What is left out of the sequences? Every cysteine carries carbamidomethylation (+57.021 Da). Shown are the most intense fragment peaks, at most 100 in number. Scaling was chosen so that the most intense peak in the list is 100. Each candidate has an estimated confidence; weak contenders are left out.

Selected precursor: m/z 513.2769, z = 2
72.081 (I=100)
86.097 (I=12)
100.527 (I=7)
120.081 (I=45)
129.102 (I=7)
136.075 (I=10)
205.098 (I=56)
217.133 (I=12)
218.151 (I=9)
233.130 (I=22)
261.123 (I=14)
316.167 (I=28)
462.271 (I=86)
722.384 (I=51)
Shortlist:
#1 FGVPYPFAK - 0.99
Formula: C53H72N10O11
Calculated mass: 1024.5382 Da
Precursor error: +1.0 ppm
Backbone bonds with an ion: 4 of 8
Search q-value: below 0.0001
Neutral mass: 1024.539 Da
Peak annotations: 218.151 = y2, 462.271 = y4, 722.384 = y6, 205.098 = b2, 129.102 = y1-H2O, 233.130 = int. PY-CO, 261.123 = int. PY, 316.167 = int. PFA, 72.081 = imm V, 120.081 = imm F, 136.075 = imm Y

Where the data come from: The material is from Microbacterium sp. The sample: strain: Viu2A. Proteins were cut into peptides with trypsin. Acquisition was done on Q Exactive HF.